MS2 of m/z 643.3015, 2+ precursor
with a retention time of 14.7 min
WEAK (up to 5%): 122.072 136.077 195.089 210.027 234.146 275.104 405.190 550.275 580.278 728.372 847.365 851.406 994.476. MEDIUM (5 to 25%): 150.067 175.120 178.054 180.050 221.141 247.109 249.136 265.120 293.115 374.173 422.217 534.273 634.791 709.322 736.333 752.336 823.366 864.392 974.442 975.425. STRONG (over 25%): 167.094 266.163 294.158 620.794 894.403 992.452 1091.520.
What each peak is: a1 (167.094), y1 (175.120), a2 (266.163), b2 (294.158), b3-NH3 (405.190), b3 (422.217), y4 (534.273), b4 (550.275), p-NH3 2+ (634.791), y6 (736.333), b6 (752.336), y7-NH3 (847.365), b7 (851.406), y7 (864.392), y8-H2O (974.442), y8-NH3 (975.425), y8 (992.452), y9 (1091.520)
Proposed peptide: H[+57.0215]VQQSDVMER (prob. 0.70); or [+57.0215]-HVQQSDVMER (prob. 0.15)
The fragments leave the site open.
Neutral mass: 1284.588 Da

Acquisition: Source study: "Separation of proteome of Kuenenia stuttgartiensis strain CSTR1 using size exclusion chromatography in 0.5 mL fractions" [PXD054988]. The origin of the sample is Candidatus Kuenenia stuttgartensis. The sample: run type: fraction series; strain: CSTR1; material: cell extract; extract: size exclusion fraction F3 (0.5 mL); fraction: F3. For digestion, trypsin was used. Acquisition: HCD on Orbitrap Fusion.